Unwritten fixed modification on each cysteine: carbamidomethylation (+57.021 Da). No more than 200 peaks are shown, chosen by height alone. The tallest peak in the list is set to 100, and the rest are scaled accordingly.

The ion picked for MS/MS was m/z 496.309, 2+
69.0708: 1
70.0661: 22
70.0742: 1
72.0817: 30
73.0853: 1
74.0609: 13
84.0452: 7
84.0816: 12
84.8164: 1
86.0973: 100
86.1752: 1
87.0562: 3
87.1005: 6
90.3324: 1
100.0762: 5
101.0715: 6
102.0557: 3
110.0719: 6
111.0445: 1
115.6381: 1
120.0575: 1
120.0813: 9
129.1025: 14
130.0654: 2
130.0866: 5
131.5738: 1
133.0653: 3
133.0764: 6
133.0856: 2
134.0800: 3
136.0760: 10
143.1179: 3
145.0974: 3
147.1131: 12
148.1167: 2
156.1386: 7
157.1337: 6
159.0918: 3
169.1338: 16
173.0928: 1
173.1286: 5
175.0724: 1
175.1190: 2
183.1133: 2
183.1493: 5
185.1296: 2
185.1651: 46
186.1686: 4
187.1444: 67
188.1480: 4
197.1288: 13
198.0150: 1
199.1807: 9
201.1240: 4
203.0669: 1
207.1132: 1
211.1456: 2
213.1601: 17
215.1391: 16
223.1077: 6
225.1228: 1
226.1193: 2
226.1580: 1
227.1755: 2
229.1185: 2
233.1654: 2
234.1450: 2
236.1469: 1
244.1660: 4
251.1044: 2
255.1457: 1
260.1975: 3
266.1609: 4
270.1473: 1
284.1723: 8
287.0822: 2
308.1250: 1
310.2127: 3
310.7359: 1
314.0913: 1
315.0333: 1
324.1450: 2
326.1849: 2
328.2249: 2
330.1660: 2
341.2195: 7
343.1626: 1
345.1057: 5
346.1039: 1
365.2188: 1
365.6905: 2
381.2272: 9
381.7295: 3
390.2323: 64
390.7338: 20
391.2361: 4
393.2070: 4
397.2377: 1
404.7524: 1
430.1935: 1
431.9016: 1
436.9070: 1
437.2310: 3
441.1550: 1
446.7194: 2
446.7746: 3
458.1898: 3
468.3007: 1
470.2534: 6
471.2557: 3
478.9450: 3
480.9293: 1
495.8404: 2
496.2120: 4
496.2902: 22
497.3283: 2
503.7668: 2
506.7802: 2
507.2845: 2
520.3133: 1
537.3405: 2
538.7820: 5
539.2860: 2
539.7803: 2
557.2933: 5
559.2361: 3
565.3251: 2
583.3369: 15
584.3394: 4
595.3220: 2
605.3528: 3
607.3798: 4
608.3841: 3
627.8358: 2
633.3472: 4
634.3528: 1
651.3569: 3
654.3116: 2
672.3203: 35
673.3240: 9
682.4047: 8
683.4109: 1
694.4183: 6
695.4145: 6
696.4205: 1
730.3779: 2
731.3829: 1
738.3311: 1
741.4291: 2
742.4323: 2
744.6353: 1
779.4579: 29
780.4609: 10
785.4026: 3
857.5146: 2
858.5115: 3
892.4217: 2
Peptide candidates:
1) VLPVIWHK (prob. 99%)
Elemental formula: C50H78N12O9; Calculated monoisotopic mass: 990.6015 Da; Cleavages seen: 7 of 7; From protein: Essential nuclear protein 1 (ENP1, P38333); Taxon: Saccharomyces cerevisiae; Neutral mass: 990.603 Da
Peak annotations:
70.07  immonium P
72.08  immonium V
73.09  immonium V 13C
84.08  immonium K-NH3
86.10  immonium L/I
87.10  immonium L/I 13C
110.07  immonium H
129.10  y1-H2O
130.09  y1-NH3
147.11  y1
148.12  y1 13C
159.09  immonium W
169.13  PV-CO internal
183.15  LP-CO internal
185.17  a2
186.17  a2 13C
197.13  PV internal
211.15  LP internal
213.16  b2
266.16  y2-H2O
284.17  y2
310.21  b3
324.15  WH internal
390.23  y6 2+
390.73  y6 2+ 13C
391.24  y6 2+ 13C2
437.23  IWH internal
446.77  y7 2+
470.25  y3
471.26  y3 13C
496.29  PVIW internal
565.33  y4-H2O
583.34  y4
584.34  y4 13C
633.35  PVIWH internal
634.35  PVIWH internal 13C
682.40  y5
683.41  y5 13C
779.46  y6
780.46  y6 13C

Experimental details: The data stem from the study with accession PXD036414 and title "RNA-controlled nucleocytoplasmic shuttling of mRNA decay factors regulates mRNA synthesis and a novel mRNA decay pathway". The sample was prepared from Saccharomyces cerevisiae. FLAG-tagged Xrn1 interactome affinity purified from yeast, separated by SDS-PAGE, in-gel trypsin digestion, LC-MS/MS on Q Exactive. Sample details: treatment: anti-FLAG pull-down (bait Xrn1-FLAG); extract: SDS-PAGE in-gel tryptic digest. Peptides were generated by digestion with trypsin. Note that the data were acquired on Q Exactive with HCD fragmentation.